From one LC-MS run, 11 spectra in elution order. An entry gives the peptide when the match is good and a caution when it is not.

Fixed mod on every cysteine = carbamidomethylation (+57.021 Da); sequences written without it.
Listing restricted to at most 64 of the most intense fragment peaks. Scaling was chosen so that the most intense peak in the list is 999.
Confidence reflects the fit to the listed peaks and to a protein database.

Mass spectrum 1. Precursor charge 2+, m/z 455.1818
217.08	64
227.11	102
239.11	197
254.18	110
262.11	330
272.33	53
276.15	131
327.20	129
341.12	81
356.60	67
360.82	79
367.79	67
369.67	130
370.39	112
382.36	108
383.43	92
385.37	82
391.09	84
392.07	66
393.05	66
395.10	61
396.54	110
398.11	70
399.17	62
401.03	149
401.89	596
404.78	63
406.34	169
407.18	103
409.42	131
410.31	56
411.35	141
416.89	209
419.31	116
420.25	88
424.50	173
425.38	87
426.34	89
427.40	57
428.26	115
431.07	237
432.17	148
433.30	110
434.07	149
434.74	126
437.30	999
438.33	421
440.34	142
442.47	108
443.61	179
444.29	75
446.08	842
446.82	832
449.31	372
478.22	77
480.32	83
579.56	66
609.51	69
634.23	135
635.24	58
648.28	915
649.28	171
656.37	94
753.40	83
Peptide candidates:
#1 TCPCDTR 85%
#2 none of these 15%
Residues the ladder does not order: P3-C4, T6-R7
Peaks accounted for: {"y2+": 276.15, "y3+": 391.09, "y5+": 648.28, "y6++": 404.78, "b2+": 262.11, "b5+": 634.23, "b3-H2O+": 341.12, "prec-H2O++": 446.08, "b5+ isotope": 635.24, "y5+ isotope": 649.28}

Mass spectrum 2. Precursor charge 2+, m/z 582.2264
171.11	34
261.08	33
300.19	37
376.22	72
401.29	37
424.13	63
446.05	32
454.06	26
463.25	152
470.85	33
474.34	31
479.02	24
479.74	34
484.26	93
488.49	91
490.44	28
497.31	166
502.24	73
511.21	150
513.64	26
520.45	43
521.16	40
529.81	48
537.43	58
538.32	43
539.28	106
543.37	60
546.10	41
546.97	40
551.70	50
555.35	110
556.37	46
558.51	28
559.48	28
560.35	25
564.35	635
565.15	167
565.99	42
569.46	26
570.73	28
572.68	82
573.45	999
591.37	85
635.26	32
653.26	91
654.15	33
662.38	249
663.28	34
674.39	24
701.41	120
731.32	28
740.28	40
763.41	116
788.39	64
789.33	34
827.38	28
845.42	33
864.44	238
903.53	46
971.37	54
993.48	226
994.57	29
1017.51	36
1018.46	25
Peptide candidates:
#1 GSSSGGGYSSGSSS 99%
Residues the ladder does not order: G1-S4, S10-S12
Peaks accounted for: {"y5+": 424.13, "y6+": 511.21, "y7+": 674.39, "y8+": 731.32, "y9+": 788.39, "y10+": 845.42, "b5+": 376.22, "b8+": 653.26, "b9+": 740.28, "b12+": 971.37, "b8-H2O+": 635.26, "prec-H2O++": 573.45, "b8+ isotope": 654.15, "y9+ isotope": 789.33}

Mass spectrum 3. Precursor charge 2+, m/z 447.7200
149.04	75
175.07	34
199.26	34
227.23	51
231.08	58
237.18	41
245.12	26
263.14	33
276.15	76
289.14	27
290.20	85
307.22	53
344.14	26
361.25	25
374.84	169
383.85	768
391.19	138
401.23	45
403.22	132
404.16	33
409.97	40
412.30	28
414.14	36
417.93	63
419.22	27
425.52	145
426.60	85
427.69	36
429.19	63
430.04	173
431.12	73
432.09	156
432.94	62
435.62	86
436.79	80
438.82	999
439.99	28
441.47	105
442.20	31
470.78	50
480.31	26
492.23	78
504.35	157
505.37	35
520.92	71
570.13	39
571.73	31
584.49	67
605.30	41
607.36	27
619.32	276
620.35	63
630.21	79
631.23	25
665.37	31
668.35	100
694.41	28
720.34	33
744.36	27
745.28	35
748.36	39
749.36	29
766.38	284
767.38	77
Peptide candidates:
#1 GAFDTLDR 99%
Residues the ladder does not order: G1-A2
Peaks accounted for: {"y1+": 175.07, "y2+": 290.20, "y3+": 403.22, "y4+": 504.35, "y5+": 619.32, "y6+": 766.38, "y6++": 383.85, "b3+": 276.15, "b4+": 391.19, "b5+": 492.23, "b6+": 605.30, "b7+": 720.34, "y6-H2O+": 748.36, "y6-H2O++": 374.84, "prec-H2O++": 438.82, "y3+ isotope": 404.16, "y4+ isotope": 505.37, "y5+ isotope": 620.35, "y6+ isotope": 767.38}

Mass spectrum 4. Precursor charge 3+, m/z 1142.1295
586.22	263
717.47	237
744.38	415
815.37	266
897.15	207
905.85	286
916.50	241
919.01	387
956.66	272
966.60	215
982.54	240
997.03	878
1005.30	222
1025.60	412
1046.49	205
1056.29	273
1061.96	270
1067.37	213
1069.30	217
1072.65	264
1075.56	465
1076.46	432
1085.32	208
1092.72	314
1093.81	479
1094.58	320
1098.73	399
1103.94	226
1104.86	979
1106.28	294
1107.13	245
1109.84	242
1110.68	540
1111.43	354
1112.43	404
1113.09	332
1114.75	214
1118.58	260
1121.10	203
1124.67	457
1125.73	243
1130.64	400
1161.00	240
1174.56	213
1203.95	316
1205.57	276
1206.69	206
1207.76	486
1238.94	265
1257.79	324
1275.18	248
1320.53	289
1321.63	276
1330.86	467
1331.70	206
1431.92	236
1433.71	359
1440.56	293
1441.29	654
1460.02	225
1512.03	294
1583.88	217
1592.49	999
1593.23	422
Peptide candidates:
#1 IQCAAGYEQ[+0.9840]SEHNVCQDIDECTAGTHNCR 40%
#2 IQCAAGYEQSEHN[+0.9840]VCQDIDECTAGTHNCR 35%
#3 IQ[+0.9840]CAAGYEQSEHNVCQDIDECTAGTHNCR 10%
#4 IQCAAGYEQSEHNVCQ[+0.9840]DIDECTAGTHNCR 5%
Peaks accounted for, assuming the first: {"y4+": 586.22, "y6+": 744.38, "y7+": 815.37, "y8+": 916.50, "y10+": 1205.57, "y11+": 1320.53, "y12+": 1433.71, "y12++": 717.47, "y15++": 919.01, "y17++": 1025.60, "y18++": 1093.81, "y22++": 1330.86, "y24++": 1441.29, "y26++": 1512.03, "y27++": 1592.49, "y27+++": 1061.96, "y28+++": 1104.86, "b19++": 1110.68, "y10+ isotope": 1206.69, "y11+ isotope": 1321.63}

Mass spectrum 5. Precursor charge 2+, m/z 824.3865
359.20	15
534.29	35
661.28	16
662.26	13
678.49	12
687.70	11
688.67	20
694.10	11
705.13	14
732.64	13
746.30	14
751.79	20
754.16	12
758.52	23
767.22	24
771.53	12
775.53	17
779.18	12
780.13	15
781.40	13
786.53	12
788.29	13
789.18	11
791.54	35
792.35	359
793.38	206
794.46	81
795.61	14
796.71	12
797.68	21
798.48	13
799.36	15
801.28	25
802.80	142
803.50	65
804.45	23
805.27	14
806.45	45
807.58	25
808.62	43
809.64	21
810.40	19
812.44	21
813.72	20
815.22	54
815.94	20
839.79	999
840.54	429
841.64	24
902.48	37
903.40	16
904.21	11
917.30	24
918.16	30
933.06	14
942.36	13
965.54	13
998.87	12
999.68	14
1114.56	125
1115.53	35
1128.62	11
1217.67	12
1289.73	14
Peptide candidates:
#1 YEAAVPDPREPGEFA 60%
#2 none of these 40%
Peaks accounted for: {"y8+": 902.48, "y10+": 1114.56, "b5+": 534.29, "y8+ isotope": 903.40, "y10+ isotope": 1115.53}

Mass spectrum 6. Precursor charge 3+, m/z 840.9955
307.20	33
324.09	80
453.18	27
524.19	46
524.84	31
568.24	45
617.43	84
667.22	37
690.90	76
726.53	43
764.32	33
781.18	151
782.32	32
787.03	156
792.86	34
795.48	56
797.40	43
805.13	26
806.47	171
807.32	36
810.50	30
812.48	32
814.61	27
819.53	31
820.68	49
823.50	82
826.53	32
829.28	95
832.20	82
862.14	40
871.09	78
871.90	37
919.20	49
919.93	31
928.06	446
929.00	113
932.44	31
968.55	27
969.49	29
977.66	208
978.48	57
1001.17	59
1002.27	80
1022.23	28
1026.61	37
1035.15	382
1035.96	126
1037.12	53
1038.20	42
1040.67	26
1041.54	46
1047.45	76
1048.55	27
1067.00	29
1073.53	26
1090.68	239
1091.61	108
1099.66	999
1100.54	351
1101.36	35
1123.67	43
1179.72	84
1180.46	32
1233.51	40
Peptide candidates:
#1 YCEDVNECAFWN[+0.9840]HGCTLGCK 98%
Residues the ladder does not order: H13-G18, C19-K20
Peaks accounted for: {"y2+": 307.20, "y8+": 932.44, "y9+": 1047.45, "y10+": 1233.51, "y10++": 617.43, "y11++": 690.90, "y12++": 726.53, "y13++": 806.47, "y14++": 871.09, "y15++": 928.06, "y16++": 977.66, "y17++": 1035.15, "y18++": 1099.66, "y19++": 1179.72, "b2+": 324.09, "b3+": 453.18, "b4+": 568.24, "b5+": 667.22, "b6+": 781.18, "y18-H2O++": 1090.68, "b6-NH3+": 764.32, "b6+ isotope": 782.32, "y9+ isotope": 1048.55}

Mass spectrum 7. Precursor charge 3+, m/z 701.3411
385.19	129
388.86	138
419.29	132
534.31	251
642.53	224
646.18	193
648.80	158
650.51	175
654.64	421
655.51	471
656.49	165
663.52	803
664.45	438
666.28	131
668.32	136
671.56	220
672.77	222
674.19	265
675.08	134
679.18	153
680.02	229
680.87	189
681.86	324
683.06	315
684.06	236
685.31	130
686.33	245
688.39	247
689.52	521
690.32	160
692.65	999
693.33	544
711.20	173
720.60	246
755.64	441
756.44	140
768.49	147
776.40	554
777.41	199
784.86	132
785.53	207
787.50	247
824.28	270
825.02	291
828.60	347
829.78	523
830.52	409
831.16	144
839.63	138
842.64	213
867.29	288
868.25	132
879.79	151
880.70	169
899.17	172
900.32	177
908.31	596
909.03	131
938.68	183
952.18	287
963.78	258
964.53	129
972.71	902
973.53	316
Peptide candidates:
#1 SAEGTFFIN[+0.9840]KTEIEDFPR 90%
Residues the ladder does not order: S1-A2, T5-F6, I8-E12, F16-P17
Peaks accounted for: {"y3+": 419.29, "y4+": 534.31, "y5+": 663.52, "y6+": 776.40, "y11++": 681.86, "y12++": 755.64, "y14++": 879.79, "y15++": 908.31, "y16++": 972.71, "b13++": 720.60, "b14++": 784.86, "b15++": 842.64, "b17++": 964.53, "y5+ isotope": 664.45, "y6+ isotope": 777.41}

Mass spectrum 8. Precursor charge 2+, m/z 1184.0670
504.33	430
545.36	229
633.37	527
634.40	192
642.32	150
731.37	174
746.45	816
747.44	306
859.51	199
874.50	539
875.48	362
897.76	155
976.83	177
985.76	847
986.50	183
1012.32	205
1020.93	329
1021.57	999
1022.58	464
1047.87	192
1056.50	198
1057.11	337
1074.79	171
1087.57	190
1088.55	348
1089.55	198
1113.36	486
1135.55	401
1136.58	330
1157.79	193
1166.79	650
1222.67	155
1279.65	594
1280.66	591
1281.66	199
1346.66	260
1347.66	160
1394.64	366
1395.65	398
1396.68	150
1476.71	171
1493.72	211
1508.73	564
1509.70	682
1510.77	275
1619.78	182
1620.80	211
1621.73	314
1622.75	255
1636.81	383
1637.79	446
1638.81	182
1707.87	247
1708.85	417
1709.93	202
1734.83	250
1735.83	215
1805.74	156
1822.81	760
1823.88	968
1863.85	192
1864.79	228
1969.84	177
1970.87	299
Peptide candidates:
#1 AALAAFN[+0.9840]AQNN[+0.9840]GSNFQLEEISR 75%
#2 AALAAFNAQ[+0.9840]NN[+0.9840]GSNFQLEEISR 10%
#3 AALAAFNAQN[+0.9840]N[+0.9840]GSNFQLEEISR 5%
Peaks accounted for, assuming the first: {"y4+": 504.33, "y5+": 633.37, "y6+": 746.45, "y7+": 874.50, "y8+": 1021.57, "y9+": 1135.55, "y10+": 1222.67, "y11+": 1279.65, "y12+": 1394.64, "y13+": 1508.73, "y14+": 1636.81, "y15+": 1707.87, "y16+": 1822.81, "y17+": 1969.84, "y17++": 985.76, "y18++": 1020.93, "y19++": 1056.50, "y20++": 1113.36, "b6+": 545.36, "b8+": 731.37, "b9+": 859.51, "b11+": 1088.55, "b14+": 1346.66, "b15+": 1493.72, "b16+": 1621.73, "b17+": 1734.83, "b18+": 1863.85, "y14-NH3+": 1619.78, "y16-NH3+": 1805.74, "b7-H2O+": 642.32, "b15-NH3+": 1476.71, "y5+ isotope": 634.40, "y6+ isotope": 747.44, "y7+ isotope": 875.48, "y8+ isotope": 1022.58, "b11+ isotope": 1089.55, "y9+ isotope": 1136.58, "y11+ isotope": 1280.66, "b14+ isotope": 1347.66, "y12+ isotope": 1395.65, "y14-NH3+ isotope": 1620.80, "b16+ isotope": 1622.75, "y14+ isotope": 1637.79, "b17+ isotope": 1735.83, "y16+ isotope": 1823.88, "b18+ isotope": 1864.79}

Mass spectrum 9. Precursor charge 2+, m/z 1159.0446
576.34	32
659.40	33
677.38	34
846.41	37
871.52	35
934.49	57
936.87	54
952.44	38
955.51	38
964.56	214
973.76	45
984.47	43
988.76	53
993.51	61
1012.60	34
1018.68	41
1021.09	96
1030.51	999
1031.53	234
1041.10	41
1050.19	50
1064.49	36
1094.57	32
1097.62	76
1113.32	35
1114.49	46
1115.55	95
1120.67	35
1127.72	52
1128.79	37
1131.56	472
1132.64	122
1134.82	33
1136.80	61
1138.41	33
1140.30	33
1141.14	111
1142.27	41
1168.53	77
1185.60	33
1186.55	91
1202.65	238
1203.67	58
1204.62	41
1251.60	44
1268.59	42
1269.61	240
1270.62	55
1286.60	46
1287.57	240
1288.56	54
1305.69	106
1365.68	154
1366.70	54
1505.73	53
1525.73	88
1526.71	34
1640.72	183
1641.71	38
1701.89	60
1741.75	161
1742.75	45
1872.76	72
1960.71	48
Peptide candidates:
#1 FALLMTN[+0.9840]CYATPSSN[+0.9840]ATDPLK 99%
Residues the ladder does not order: F1-A2, P12-S13, S14-D18, P19-K21
Peaks accounted for: {"y8+": 846.41, "y10+": 1030.51, "y11+": 1131.56, "y12+": 1202.65, "y13+": 1365.68, "y14+": 1525.73, "y15+": 1640.72, "y16+": 1741.75, "y16++": 871.52, "y17+": 1872.76, "y17++": 936.87, "y18++": 993.51, "y19++": 1050.19, "b5+": 576.34, "b6+": 677.38, "b8+": 952.44, "b9+": 1115.55, "b10+": 1186.55, "b11+": 1287.57, "b18+": 1960.71, "y10-H2O+": 1012.60, "y11-NH3+": 1114.49, "y12-NH3+": 1185.60, "b6-H2O+": 659.40, "b8-H2O+": 934.49, "b9-H2O+": 1097.62, "b10-H2O+": 1168.53, "b11-H2O+": 1269.61, "y10+ isotope": 1031.53, "y11+ isotope": 1132.64, "y12+ isotope": 1203.67, "b11+ isotope": 1288.56, "y14+ isotope": 1526.71, "y15+ isotope": 1641.71, "y16+ isotope": 1742.75}

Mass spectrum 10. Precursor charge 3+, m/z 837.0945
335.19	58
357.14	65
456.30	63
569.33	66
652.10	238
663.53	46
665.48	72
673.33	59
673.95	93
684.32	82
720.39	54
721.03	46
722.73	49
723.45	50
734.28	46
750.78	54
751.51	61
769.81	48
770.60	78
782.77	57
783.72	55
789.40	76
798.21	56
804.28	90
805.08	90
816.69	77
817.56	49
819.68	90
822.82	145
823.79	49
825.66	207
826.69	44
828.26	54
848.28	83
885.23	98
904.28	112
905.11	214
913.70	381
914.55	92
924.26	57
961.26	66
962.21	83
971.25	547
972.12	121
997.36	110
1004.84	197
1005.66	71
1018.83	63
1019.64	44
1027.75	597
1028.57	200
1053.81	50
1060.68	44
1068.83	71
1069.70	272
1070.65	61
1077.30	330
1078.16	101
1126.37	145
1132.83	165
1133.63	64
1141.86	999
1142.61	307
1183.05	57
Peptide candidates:
#1 VQEVLN[+0.9840]GTEVNLQHLTALVDCR 65%
#2 VQEVLNGTEVN[+0.9840]LQHLTALVDCR 15%
#3 VQEVLNGTEVNLQ[+0.9840]HLTALVDCR 5%
Peaks accounted for, assuming the first: {"y2+": 335.19, "y11++": 663.53, "y12++": 720.39, "y15++": 885.23, "y16++": 913.70, "y17++": 971.25, "y18++": 1027.75, "y19++": 1077.30, "y20++": 1141.86, "y21+++": 804.28, "b3+": 357.14, "b4+": 456.30, "b5+": 569.33, "b6+": 684.32, "y14-H2O++": 825.66, "y17-H2O++": 962.21, "b7-H2O+": 723.45}

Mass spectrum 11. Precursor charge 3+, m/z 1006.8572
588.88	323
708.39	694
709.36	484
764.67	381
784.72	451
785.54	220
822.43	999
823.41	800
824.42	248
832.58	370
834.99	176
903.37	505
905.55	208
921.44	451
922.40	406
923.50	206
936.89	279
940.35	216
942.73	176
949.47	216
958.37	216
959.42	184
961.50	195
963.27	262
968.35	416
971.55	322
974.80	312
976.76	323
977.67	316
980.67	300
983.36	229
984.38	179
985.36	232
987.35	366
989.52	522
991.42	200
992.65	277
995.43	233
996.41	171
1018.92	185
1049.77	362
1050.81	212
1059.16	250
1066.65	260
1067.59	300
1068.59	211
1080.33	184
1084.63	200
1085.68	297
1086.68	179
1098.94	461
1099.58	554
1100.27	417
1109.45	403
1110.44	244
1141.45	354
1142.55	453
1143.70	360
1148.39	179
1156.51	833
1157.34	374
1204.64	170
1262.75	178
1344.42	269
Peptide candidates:
#1 SLYKQIGLYPVLVIDSSGYVN[+0.9840]PN[+0.9840]YTGR 50%
#2 none of these 50%
Peaks accounted for: {"y6+": 708.39, "y7+": 823.41, "y10+": 1142.55, "y15++": 822.43, "y25+++": 940.35, "b9+": 1066.65, "b11+": 1262.75, "b20++": 1098.94, "b21++": 1156.51, "b22++": 1204.64, "y7+ isotope": 824.42}

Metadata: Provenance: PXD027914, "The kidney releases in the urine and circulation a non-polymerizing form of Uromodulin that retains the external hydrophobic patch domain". The material is from Homo sapiens. Protein cleavage by trypsin. The data were collected using CID fragmentation. MS2 resolution: low (0.5 m/z tolerance).